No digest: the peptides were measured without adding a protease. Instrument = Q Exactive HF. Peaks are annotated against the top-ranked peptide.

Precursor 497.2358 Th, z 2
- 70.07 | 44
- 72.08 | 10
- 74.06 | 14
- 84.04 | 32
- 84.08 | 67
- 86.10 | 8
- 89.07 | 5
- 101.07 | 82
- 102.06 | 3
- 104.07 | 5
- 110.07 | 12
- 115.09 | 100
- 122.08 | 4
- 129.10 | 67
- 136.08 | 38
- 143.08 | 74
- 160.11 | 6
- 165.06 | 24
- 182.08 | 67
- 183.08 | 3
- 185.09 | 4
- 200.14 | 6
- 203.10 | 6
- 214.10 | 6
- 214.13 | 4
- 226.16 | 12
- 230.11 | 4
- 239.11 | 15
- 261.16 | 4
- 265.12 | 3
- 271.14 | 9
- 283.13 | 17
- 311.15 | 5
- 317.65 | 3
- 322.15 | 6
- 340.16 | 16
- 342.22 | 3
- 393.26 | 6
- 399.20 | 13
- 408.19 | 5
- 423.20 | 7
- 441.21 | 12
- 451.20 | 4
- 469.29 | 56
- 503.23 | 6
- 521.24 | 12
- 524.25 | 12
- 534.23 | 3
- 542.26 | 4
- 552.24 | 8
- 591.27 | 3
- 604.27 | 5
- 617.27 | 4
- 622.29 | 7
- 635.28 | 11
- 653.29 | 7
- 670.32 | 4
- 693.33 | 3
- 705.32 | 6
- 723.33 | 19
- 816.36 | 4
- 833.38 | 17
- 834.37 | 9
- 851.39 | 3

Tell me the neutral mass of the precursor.
By the relation M = (m/z − 1.00728) × 2, M is 992.457 Da.

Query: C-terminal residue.
The residue is tyrosine (Y).

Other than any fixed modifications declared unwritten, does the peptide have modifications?
Nope.

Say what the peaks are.
182.08 [y1 +Y]; 283.13 [y2 +T]; 521.24 [y4 +HT]; 622.29 [y5 +T]; 723.33 [y6 +T]; 851.39 [y7 +Q]; 143.08 [b2 +AA]; 271.14 [b3 +Q]; 265.12 [y2-H2O]; 503.23 [y4-H2O]; 604.27 [y5-H2O]; 705.32 [y6-H2O]; 833.38 [y7-H2O]; 834.37 [y7-NH3]; 693.33 [b7-H2O]; 115.09 [a2]; 322.15 [internal TTH-H2O]; 340.16 [internal TTH]; 441.21 [internal TTHT]; 74.06 [Imm-T]; 84.04 [Imm-Q-NH3]; 101.07 [Imm-Q]; 110.07 [Imm-H]; 136.08 [Imm-Y]

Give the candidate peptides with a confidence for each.
1. AAQTTHTTY 0.99

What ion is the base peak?
The peak at m/z 115.09 is the ion a2, which here means the first 2 residues (AA), charge 1+, minus CO.

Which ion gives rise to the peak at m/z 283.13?
The identity of the m/z 283.13 peak is y2: the last 2 residues (TY), charge 1+.

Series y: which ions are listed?
y1, y2, y4, y5, y6 and y7.